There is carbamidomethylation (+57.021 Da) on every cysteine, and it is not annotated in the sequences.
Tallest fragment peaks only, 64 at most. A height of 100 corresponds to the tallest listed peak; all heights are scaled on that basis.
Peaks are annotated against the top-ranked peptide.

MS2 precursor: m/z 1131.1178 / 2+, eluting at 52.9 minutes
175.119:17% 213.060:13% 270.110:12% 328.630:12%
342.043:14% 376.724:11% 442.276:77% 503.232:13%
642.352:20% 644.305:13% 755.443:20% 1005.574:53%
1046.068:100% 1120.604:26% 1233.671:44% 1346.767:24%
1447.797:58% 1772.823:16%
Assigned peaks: 175.119: y1+ +R | 442.276: y4+ +PGL | 642.352: y6+ +AE | 755.443: y7+ +I | 1005.574: y9+ +HL | 1120.604: y10+ +D | 1233.671: y11+ +L | 1346.767: y12+ +L | 1447.797: y13+ +T | 1046.068: y19++
Likeliest peptide: AVPGDFNLTLLDHLIAEPGLR
Estimated probability: 90%
Chemical formula: C103H165N27O30
Intensity explained: 81%
Bond coverage: 10 of 20
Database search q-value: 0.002
Termini: one end was not made by the enzyme

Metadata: Sample source (organism): Oryza sativa. Sample details: material: etiolated seedlings; treatment: ethylene; dose: 10 μL/L; time: 8 h ethylene, 2-day-old seedlings; extract: GFP-Trap immunoprecipitation. The enzyme used for digestion was trypsin. The mass spectrometer used for acquisition was Q Exactive.